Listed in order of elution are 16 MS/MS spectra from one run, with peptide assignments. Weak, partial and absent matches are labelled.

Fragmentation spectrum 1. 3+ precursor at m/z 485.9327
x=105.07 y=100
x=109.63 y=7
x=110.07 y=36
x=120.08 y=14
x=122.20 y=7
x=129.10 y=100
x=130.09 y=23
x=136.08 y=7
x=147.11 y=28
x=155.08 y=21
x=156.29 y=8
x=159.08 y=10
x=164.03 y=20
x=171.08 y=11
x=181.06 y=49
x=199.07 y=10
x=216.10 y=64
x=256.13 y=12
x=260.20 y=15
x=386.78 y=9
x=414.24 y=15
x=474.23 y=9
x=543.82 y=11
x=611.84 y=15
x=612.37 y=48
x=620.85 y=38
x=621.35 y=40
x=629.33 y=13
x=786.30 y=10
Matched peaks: 147.11: y1 +K, 260.20: y2 +L, 612.37: y6, 620.85: y13^2+, 414.24: y13^3+, 216.10: b2 +SQ, 129.10: y1-H2O, 130.09: y1-NH3, 611.84: y13-H2O^2+, 199.07: b2-NH3, 256.13: int. PGT, 621.35: y13^2+ isotope
Shortlist: {"SQPGTSSAKPPSALK": "probable"}
Calculated monoisotopic mass: 1454.7729 Da
Neutral mass: 1454.776 Da

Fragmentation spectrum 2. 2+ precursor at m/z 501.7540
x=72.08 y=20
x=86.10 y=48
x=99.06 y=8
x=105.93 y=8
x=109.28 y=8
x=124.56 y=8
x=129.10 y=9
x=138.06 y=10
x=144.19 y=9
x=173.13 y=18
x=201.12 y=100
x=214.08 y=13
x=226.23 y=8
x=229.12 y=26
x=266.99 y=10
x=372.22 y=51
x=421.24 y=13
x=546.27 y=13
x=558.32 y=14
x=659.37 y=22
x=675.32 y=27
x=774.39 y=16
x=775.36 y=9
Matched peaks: no ion series assigned
Shortlist: unidentified
Neutral mass: 1001.493 Da

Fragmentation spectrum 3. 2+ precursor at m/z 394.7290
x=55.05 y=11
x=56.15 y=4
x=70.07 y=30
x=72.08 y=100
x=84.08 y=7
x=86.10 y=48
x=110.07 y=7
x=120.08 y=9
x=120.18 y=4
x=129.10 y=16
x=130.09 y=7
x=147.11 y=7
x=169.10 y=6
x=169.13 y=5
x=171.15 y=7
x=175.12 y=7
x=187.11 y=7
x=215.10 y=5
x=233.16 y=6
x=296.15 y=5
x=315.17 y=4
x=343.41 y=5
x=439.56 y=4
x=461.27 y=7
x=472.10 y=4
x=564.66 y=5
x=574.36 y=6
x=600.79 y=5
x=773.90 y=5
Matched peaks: no ion series assigned
Shortlist: not identified
Neutral mass: 787.443 Da

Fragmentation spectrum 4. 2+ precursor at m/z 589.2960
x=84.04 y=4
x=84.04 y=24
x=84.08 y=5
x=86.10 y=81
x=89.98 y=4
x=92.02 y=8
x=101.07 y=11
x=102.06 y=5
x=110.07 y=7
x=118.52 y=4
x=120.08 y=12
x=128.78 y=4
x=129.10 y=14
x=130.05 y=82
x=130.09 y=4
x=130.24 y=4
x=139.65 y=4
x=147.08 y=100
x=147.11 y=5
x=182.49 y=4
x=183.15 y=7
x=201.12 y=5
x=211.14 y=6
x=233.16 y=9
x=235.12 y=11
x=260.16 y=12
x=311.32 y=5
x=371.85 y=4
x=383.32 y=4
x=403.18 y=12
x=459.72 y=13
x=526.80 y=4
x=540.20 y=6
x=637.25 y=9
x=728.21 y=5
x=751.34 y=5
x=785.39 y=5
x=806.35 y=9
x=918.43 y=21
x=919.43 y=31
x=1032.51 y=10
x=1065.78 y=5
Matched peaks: no ion series assigned
Shortlist: no reliable match
Neutral mass: 1176.577 Da

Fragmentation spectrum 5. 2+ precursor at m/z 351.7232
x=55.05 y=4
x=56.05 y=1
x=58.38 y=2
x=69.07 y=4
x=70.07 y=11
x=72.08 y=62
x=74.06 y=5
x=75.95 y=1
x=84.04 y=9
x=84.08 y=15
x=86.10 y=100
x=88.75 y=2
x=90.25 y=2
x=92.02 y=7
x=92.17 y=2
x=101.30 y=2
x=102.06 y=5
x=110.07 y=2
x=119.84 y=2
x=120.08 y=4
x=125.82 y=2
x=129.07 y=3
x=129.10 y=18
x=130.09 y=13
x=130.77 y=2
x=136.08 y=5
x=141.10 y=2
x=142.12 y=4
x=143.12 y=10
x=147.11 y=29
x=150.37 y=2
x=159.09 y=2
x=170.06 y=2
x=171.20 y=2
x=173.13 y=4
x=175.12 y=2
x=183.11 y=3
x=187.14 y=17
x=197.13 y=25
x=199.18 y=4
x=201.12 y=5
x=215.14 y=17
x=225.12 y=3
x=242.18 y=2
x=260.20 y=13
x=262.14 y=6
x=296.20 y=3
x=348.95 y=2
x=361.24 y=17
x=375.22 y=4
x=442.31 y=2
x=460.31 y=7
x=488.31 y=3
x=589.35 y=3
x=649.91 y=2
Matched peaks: no ion series assigned
Shortlist: unidentified
Neutral mass: 701.432 Da

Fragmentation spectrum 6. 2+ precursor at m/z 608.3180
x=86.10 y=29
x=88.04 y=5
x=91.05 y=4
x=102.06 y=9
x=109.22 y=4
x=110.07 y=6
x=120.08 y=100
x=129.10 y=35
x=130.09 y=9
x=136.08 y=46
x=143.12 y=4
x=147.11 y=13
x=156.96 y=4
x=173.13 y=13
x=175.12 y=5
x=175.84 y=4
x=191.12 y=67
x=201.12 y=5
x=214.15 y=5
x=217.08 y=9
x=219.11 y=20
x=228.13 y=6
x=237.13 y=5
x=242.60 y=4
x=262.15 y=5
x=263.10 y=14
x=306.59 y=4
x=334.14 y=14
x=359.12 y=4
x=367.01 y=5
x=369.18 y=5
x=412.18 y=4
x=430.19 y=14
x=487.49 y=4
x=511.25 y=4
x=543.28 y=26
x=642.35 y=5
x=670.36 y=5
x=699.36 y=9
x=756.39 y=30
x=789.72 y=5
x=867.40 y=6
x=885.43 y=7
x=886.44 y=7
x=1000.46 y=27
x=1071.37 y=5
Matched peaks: no ion series assigned
Shortlist: unknown
Neutral mass: 1214.621 Da

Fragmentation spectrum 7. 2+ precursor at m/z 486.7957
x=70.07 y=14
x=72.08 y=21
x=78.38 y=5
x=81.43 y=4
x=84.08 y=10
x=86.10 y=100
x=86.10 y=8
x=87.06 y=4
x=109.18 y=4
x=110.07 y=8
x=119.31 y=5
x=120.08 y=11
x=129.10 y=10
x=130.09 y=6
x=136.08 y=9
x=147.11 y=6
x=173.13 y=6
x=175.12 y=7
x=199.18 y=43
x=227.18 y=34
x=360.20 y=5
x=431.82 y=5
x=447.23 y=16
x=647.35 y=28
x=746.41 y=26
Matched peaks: 147.11: y1 +K, 647.35: y5, 746.41: y6 +V, 227.18: b2 +LL, 129.10: y1-H2O, 130.09: y1-NH3, 199.18: a2, 72.08: Imm-V, 84.08: Imm-K-NH3, 86.10: Imm-L/I
Shortlist: {"LLVQDRTK": "possible"}
Neutral mass: 971.577 Da

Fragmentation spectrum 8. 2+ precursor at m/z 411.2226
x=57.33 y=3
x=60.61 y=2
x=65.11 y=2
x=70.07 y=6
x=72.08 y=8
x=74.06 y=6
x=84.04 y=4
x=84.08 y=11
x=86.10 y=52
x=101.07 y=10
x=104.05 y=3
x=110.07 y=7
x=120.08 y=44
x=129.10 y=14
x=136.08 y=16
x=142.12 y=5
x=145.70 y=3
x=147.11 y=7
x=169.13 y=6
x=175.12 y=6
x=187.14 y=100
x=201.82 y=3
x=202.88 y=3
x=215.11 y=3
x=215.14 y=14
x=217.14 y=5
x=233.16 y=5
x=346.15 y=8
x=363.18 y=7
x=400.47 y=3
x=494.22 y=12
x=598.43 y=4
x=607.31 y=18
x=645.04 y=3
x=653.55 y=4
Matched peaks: 175.12: y1 +R, 363.18: y3 +MG, 494.22: y4 +M, 607.31: y5 +L, 215.14: b2 +TI, 215.11: y2-NH3, 346.15: y3-NH3, 74.06: a1, 187.14: a2, 86.10: Imm-L/I, 104.05: Imm-M
Shortlist: {"TILMMGR": "possible"}
Neutral mass: 820.431 Da

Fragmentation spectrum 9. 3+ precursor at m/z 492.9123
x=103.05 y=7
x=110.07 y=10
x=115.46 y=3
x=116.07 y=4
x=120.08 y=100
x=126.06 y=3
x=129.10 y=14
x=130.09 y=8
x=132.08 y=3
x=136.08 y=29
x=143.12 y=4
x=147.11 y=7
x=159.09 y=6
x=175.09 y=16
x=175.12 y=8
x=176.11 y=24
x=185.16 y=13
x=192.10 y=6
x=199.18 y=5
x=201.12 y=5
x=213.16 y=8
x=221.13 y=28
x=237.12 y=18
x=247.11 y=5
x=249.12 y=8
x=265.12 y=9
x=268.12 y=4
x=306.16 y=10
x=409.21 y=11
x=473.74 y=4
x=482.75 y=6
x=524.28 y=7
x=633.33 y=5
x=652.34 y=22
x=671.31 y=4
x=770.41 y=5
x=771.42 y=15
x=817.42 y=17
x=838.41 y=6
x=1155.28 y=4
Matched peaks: 147.11: y1 +K, 633.33: y5, 817.42: y7 +PS, 409.21: y7^2+, 482.75: y8^2+ +F, 249.12: b2 +FT, 129.10: y1-H2O, 130.09: y1-NH3, 473.74: y8-H2O^2+, 221.13: a2, 237.12: int. TY-CO, 247.11: int. TY-H2O, 265.12: int. TY, 671.31: int. PSHSYV, 110.07: Imm-H, 120.08: Imm-F, 136.08: Imm-Y
Shortlist: {"FTYTFPSHSYVK": "likely"}
Neutral mass: 1475.715 Da

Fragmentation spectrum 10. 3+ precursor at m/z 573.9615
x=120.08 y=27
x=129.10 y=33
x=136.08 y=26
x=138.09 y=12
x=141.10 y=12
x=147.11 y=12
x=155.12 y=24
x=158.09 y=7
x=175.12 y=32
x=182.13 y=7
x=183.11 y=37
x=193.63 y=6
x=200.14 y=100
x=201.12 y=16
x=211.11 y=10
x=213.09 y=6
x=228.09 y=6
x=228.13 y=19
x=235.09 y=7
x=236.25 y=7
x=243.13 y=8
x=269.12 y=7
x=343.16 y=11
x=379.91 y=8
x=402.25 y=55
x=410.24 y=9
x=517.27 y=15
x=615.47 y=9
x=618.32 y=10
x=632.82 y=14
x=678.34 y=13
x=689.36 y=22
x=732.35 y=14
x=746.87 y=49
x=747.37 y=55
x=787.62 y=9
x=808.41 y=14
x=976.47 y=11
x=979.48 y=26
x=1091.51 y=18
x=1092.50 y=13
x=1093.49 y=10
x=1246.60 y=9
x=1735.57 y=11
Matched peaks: no ion series assigned
Shortlist: no peptide assigned
Neutral mass: 1718.863 Da

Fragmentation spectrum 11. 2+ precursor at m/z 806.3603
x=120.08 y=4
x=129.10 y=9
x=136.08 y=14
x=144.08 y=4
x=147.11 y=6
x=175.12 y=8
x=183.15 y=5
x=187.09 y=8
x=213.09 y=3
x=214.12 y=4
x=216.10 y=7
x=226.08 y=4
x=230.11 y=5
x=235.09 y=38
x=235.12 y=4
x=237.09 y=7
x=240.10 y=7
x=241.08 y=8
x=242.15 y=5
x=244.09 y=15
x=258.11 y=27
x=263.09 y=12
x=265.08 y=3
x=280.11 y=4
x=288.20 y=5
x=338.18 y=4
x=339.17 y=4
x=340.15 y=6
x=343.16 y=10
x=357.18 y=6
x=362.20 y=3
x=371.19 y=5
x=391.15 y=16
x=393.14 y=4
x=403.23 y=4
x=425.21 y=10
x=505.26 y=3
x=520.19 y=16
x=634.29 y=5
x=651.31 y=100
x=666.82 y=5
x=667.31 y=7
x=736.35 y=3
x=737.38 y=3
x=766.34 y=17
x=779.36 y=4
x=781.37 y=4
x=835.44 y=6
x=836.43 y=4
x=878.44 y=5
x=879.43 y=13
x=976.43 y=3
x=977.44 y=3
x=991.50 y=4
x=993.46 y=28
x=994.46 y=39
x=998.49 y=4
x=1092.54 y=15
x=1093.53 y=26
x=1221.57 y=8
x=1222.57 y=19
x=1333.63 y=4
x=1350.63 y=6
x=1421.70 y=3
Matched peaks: no ion series assigned
Shortlist: no confident match
Neutral mass: 1610.706 Da

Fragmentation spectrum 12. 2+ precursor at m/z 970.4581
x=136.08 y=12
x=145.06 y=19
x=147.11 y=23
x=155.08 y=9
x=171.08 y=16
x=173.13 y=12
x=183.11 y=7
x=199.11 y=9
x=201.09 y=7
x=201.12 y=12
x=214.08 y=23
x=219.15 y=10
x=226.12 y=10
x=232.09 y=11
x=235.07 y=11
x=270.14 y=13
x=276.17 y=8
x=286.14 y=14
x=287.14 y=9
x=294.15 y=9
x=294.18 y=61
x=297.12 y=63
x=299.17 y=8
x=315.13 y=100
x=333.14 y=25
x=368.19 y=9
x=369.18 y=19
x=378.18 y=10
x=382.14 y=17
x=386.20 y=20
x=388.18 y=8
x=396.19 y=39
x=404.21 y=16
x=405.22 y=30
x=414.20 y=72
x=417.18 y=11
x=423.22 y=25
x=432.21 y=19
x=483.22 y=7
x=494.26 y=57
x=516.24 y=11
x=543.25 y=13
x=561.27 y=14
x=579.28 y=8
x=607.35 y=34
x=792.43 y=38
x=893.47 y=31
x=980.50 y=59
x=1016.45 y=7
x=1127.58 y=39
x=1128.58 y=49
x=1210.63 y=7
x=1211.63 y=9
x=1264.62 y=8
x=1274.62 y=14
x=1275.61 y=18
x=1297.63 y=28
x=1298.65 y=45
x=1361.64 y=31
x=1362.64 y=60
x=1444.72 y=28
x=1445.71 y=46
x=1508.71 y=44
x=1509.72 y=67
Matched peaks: no ion series assigned
Shortlist: no reliable match
Neutral mass: 1938.902 Da

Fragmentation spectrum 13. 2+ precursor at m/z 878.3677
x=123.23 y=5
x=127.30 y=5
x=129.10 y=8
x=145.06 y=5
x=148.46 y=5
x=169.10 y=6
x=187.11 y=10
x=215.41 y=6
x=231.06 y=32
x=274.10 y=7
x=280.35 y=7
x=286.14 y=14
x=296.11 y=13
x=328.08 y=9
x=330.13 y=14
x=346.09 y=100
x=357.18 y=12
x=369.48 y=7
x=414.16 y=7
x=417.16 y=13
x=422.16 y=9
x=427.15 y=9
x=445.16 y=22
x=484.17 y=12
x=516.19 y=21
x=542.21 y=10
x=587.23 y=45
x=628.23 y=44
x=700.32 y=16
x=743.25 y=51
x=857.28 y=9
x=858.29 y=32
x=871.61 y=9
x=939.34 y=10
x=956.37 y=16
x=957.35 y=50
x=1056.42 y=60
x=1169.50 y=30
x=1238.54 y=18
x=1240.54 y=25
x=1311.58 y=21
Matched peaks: no ion series assigned
Shortlist: no confident match
Neutral mass: 1754.721 Da

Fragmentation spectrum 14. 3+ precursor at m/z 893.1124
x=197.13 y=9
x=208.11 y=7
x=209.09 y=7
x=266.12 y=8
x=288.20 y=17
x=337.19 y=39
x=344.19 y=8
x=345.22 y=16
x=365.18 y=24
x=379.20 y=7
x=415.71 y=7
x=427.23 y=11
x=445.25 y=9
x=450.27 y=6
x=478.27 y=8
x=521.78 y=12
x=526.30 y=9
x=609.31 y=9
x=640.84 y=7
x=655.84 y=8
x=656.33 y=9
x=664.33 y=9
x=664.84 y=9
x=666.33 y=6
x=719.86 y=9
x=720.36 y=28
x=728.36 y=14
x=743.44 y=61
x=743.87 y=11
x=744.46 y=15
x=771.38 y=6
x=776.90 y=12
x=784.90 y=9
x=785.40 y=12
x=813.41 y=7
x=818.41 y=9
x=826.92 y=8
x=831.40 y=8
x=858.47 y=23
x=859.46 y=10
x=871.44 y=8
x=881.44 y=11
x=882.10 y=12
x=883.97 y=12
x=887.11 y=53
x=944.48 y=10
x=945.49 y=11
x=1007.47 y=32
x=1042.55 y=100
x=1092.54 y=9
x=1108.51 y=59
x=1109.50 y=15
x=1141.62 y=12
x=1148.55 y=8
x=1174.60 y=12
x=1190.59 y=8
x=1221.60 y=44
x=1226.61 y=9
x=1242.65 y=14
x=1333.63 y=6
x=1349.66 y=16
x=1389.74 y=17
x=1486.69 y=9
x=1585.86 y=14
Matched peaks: no ion series assigned
Shortlist: unknown
Neutral mass: 2676.315 Da

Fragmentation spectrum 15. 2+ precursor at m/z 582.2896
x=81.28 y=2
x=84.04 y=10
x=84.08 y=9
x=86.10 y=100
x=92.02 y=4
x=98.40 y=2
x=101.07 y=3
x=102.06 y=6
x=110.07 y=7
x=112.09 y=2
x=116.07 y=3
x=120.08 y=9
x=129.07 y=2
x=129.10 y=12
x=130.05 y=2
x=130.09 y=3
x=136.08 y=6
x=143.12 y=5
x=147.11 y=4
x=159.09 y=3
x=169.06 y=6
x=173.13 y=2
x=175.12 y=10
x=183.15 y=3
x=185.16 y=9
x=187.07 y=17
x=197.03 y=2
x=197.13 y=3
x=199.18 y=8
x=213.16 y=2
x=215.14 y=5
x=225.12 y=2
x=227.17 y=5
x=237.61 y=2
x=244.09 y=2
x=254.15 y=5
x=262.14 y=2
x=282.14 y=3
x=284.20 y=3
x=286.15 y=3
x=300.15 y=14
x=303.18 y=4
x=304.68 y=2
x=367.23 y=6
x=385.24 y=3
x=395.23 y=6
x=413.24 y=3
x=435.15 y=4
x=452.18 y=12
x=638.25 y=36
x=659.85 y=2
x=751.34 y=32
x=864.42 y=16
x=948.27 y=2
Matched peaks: 175.12: y1 +R, 303.18: y2 +Q, 452.18: y3 +C(+45.99), 638.25: y4 +W, 751.34: y5 +L, 864.42: y6 +L, 187.07: b2 +EG, 300.15: b3 +L, 413.24: b4 +L, 286.15: y2-NH3, 435.15: y3-NH3, 169.06: b2-H2O, 282.14: b3-H2O, 395.23: b4-H2O, 102.06: a1, 385.24: a4, 199.18: int. LL-CO, 227.17: int. LL, 284.20: int. GLL, 84.04: Imm-E-H2O, 86.10: Imm-L/I, 101.07: Imm-Q, 112.09: Imm-R-NH3, 159.09: Imm-W
Shortlist: {"EGLLLWC(+45.99)QR": "probable"}
Calculated monoisotopic mass: 1162.5627 Da
Neutral mass: 1162.565 Da

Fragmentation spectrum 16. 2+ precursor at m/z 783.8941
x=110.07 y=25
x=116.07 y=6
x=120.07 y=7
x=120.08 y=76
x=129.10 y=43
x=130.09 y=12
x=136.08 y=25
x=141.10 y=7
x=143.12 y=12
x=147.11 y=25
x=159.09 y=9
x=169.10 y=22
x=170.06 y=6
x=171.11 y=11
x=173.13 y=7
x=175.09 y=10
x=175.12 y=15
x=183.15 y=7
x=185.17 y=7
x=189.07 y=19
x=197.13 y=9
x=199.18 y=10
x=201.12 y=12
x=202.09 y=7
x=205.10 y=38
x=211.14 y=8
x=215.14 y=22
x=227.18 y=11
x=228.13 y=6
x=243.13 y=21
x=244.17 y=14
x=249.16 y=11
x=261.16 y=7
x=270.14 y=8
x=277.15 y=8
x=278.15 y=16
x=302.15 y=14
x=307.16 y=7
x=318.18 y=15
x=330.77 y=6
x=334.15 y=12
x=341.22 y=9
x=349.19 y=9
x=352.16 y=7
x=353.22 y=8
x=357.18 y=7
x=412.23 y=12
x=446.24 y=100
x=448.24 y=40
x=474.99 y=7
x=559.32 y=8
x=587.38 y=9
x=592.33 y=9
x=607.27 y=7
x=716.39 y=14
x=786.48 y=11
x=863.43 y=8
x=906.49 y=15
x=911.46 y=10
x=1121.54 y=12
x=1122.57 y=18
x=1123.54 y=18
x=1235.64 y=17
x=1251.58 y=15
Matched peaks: no ion series assigned
Shortlist: none found
Neutral mass: 1565.774 Da

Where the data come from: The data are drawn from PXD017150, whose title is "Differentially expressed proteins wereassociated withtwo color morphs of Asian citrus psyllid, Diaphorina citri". Origin (species): Diaphorina citri. The study compares protein profiles of blue and non-blue (gray and yellow) color morphs of the Asian citrus psyllid, which differ in flight capacity and in how efficiently they transmit the Huanglongbing-associated bacterium. It also asks how infection with that bacterium changes the abundance of immunity-related proteins in each morph. The digestion used trypsin. Which instrument? Q Exactive.